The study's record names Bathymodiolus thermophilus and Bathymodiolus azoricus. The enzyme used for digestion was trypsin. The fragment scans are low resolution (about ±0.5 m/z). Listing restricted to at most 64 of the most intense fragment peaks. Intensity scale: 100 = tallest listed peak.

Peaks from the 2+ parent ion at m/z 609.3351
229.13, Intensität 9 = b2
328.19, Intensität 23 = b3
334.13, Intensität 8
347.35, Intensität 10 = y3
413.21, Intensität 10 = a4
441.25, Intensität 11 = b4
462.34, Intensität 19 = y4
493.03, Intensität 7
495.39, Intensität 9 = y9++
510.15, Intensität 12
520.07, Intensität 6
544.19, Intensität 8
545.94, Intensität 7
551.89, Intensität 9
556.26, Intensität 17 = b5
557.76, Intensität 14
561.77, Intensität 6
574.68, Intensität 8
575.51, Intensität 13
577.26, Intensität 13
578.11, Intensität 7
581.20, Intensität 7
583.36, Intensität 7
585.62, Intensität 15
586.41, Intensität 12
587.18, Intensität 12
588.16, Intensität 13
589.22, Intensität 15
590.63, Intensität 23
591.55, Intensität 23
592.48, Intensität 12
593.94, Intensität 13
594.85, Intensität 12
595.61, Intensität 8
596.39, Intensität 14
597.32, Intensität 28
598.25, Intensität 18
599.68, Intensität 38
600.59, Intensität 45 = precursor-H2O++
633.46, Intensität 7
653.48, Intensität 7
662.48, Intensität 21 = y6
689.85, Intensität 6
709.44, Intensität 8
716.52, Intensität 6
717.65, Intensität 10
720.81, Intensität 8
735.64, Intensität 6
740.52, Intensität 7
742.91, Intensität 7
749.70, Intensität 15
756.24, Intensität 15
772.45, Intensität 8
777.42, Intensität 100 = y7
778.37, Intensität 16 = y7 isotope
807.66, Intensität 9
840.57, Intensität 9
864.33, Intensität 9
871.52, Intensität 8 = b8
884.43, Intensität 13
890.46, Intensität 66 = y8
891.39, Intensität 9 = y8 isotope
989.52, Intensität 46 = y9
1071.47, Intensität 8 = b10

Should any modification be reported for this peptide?
No.

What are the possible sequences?
1. LDVLDSLDSIK [99%]